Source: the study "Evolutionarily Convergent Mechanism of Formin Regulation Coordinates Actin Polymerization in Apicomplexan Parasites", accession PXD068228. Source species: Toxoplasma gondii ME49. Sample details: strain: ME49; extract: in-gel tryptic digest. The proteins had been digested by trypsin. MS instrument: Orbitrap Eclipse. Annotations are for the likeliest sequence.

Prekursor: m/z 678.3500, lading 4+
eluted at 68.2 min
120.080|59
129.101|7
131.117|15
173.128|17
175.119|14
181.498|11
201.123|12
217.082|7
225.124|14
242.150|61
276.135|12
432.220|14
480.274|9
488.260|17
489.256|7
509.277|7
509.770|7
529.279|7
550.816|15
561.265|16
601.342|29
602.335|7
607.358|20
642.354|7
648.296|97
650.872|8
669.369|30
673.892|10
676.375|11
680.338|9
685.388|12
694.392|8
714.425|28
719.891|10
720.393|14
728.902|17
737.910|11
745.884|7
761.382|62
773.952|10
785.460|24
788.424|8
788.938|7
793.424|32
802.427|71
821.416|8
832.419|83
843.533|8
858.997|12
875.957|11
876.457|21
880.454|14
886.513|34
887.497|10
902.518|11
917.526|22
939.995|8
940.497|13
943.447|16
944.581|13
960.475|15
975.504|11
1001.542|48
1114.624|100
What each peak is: immonium F 120.08; int LS-CO 173.13; y(1) 175.12; int LS 201.12; int SE 217.08; int FQ 276.14; y(3) 432.22; b(10)++ 550.82; y(4) 561.27; b(11)++ 607.36; b(12)-NH3++ 642.35; y(5) 648.30; b(12)++ 650.87; b(13)-H2O++ 685.39; b(13)++ 694.39; b(14)-H2O++ 728.90; b(14)++ 737.91; y(6) 761.38; b(15)-H2O++ 793.42; b(15)++ 802.43; y(7) 832.42; b(16)++ 875.96; b(16)++ iso1 876.46; y(23)+++ 880.45; b(17)++ 940.00; b(17)++ iso1 940.50; y(8)-NH3 943.45; y(8) 960.48; b(18)++ 975.50
Sequence: AKETAHVHLLLSSSEFQALSEQER (confident)
Modified residues: none | Theoretical neutral mass: 2709.3722 Da | Matched intensity: 53% | From protein: Sas10 C-terminal domain-containing protein (TGME49_316900, S8EQE2) | Species: Toxoplasma gondii | Precursor neutral mass: 2709.371 Da | Order not shown by the fragments: K2-L10, Q22-E23
Further peaks fit a co-eluting peptide: LQLDTAIIQQGR (2+), giving b(2) 242.15; y(4) 488.26; y(5) 601.34; y(6) 714.43; y(7) 785.46; y(8) 886.51; y(9) 1001.54; y(10) 1114.62